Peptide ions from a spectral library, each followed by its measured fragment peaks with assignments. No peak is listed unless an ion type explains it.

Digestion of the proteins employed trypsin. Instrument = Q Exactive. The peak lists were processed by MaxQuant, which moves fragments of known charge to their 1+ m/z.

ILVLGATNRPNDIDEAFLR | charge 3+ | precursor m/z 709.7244
120.081 (19) (immonium F); 158.092 (2) (y1-NH3); 171.113 (2) (int. LG); 175.119 (13) (y1); 185.164 (18) (int. LV-CO);
199.180 (52) (a2); 213.160 (13) (int. LV); 227.175 (66) (b2); 271.177 (4) (y2-NH3); 288.203 (2) (y2);
326.243 (21) (b3); 506.306 (8) (y4); 635.348 (18) (y5); 750.372 (2) (y6); 816.394 (5) (y14(2+));
863.454 (11) (y7); 942.480 (2) (y17-NH3(2+)); 1007.529 (3) (y18(2+)); 1189.573 (9) (y10); 1560.774 (11) (y13);
1688.828 (100) (y15); 1784.876 (5) (y16-NH3); 1801.910 (76) (y16); 1900.980 (67) (y17)
Assignment confidence: firm

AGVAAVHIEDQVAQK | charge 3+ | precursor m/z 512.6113
101.071 (24) (a2); 110.071 (100) (immonium H); 129.066 (28) (b2); 129.102 (77) (y1-H2O); 130.087 (15) (y1-NH3);
143.082 (7) (int. AA); 143.118 (19) (int. VA-CO); 147.113 (38) (y1); 157.097 (16) (int. GV); 171.112 (19) (int. VA);
200.103 (10) (int. AQ); 209.139 (9) (int. VH-CO); 223.156 (21) (int. HI-CO); 228.133 (29) (b3); 237.134 (19) (int. VH);
251.151 (15) (int. HI); 257.161 (10) (y2-H2O); 258.145 (15) (y2-NH3); 275.171 (11) (y2); 299.172 (9) (b4);
308.172 (18) (int. AVH); 346.208 (18) (y3); 351.213 (7) (b8-H2O(2+)); 379.208 (21) (int. AAVH); 445.275 (6) (y4);
495.219 (6) (int. HIED); 525.768 (4) (y9-NH3(2+)); 573.332 (10) (y5); 688.361 (7) (y6); 817.395 (30) (y7);
930.479 (28) (y8); 963.491 (6) (b10); 1067.544 (79) (y9); 1166.606 (12) (y10); 1308.690 (57) (y12)
Assignment confidence: firm

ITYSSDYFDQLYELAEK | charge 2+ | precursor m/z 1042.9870
101.071 (5) (immonium Q); 120.081 (10) (immonium F); 129.102 (9) (y1-H2O); 130.086 (5) (y1-NH3); 136.075 (100) (immonium Y);
147.112 (10) (y1); 187.143 (19) (a2); 197.128 (16) (b2-H2O); 215.138 (20) (b2); 223.107 (6) (int. YS-CO);
233.090 (2) (int. YS-H2O); 237.122 (16) (int. TY-CO); 242.148 (2) (int. QL); 244.092 (7) (int. DQ); 251.101 (16) (int. YS);
258.144 (9) (y2-H2O); 265.117 (9) (int. TY); 276.155 (7) (y2); 290.098 (4) (int. SSD); 293.113 (4) (int. YE);
334.140 (4) (int. TYS-H2O); 347.191 (17) (y3); 352.150 (3) (int. TYS); 360.190 (13) (b3-H2O); 366.128 (3) (int. SDY);
391.157 (3) (int. FDQ); 453.159 (6) (int. YSSD); 460.274 (18) (y4); 589.313 (9) (y5); 667.298 (4) (b6);
752.376 (17) (y6); 865.457 (4) (y7); 976.485 (2) (y8-NH3); 1108.553 (16) (y9); 1255.598 (7) (y10);
1418.665 (2) (y11); 1533.684 (4) (y12); 1707.751 (2) (y14)
Assignment confidence: firm

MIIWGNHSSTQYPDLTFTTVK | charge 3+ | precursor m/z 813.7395
101.071 (6) (immonium Q); 104.053 (15) (immonium M); 110.071 (17) (immonium H); 120.080 (17) (immonium F); 129.102 (15) (y1-H2O);
130.086 (10) (y1-NH3); 136.075 (57) (immonium Y); 147.112 (18) (y1); 159.091 (13) (immonium W); 173.129 (6) (int. TV-CO);
185.091 (9) (int. PD-CO); 201.122 (6) (int. TV); 213.086 (20) (int. PD); 215.139 (4) (int. LT); 217.136 (100) (a2);
229.117 (4) (int. DL); 245.131 (51) (b2); 246.181 (4) (y2); 249.122 (4) (int. TF); 298.176 (4) (y5(2+));
300.170 (4) (int. IW); 326.169 (5) (int. PDL); 347.227 (4) (y3); 358.216 (7) (b3); 427.217 (5) (int. PDLT);
448.277 (6) (y4); 544.291 (3) (b4); 595.343 (6) (y5); 696.391 (10) (y6); 809.471 (10) (y7);
924.501 (7) (y8); 1021.551 (66) (y9); 2081.969 (6) (y18)
Assignment confidence: firm